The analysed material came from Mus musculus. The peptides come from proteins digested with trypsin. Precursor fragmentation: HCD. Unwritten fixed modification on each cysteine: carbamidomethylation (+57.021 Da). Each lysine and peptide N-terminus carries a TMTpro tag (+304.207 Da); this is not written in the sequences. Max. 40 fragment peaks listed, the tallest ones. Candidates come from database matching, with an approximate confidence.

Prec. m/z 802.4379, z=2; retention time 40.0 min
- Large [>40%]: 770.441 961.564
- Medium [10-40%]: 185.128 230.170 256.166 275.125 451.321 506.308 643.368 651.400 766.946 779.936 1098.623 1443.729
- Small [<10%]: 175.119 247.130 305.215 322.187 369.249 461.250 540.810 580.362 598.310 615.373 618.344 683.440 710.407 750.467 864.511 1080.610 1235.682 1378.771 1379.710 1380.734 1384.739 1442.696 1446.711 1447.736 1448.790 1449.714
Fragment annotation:
ion	m/z
precursor-CH4SO²⁺	770.44
y1	451.32
intact tag	305.22
Plausible peptides:
1) NEM[+15.9949]DVMIK	30%
2) NEMDVM[+15.9949]IK	30%